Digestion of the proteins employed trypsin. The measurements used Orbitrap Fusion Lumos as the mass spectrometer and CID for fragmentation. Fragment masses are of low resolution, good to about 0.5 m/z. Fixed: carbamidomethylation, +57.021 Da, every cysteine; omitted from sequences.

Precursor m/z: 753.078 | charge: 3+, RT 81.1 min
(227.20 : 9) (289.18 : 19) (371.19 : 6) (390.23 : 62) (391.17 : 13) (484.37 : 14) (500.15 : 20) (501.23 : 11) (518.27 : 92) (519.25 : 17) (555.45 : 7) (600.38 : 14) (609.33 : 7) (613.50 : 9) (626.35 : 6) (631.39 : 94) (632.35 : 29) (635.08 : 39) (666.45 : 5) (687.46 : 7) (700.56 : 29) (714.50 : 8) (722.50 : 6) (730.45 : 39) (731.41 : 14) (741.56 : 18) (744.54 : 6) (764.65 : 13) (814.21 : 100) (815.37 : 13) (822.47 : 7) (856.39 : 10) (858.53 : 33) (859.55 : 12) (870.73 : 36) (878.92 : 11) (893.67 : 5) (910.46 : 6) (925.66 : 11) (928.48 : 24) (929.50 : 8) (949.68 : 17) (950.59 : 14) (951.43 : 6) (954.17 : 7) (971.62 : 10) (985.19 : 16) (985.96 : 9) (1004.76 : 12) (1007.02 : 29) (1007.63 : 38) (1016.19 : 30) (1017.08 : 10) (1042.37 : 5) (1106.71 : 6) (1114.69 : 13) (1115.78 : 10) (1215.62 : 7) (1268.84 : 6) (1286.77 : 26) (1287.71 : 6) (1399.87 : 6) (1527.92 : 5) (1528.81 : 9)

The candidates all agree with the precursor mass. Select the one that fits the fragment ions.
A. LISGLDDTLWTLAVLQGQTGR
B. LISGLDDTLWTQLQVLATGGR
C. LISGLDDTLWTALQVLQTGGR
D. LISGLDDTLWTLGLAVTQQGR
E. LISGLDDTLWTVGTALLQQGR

Select C (LISGLDDTLWTALQVLQTGGR). Matches among the b and y ions: 14 for A, 12 for B, 20 for C, 11 for D and 10 for E.

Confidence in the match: 99%
Fragment assignments:
b2: 227.20
y3: 289.18
b4: 371.19
y4: 390.23
y4+i: 391.17
b5: 484.37
y5: 518.27
y5+i: 519.25
y6: 631.39
y6+i: 632.35
b12-H2O^2: 635.08
b13^2: 700.56
b7: 714.50
y7: 730.45
y7+i: 731.41
b14^2: 764.65
b15^2: 814.21
y8: 858.53
y8+i: 859.55
b16^2: 870.73
b9-H2O: 910.46
b17-H2O^2: 925.66
b9: 928.48
b9+i: 929.50
y9: 971.62
b18^2: 985.19
b19-H2O^2: 1004.76
y19-H2O^2: 1007.02
y19^2: 1016.19
b20^2: 1042.37
b10: 1114.69
b10+i: 1115.78
b11: 1215.62
b12: 1286.77
b12+i: 1287.71
b13: 1399.87
b14: 1527.92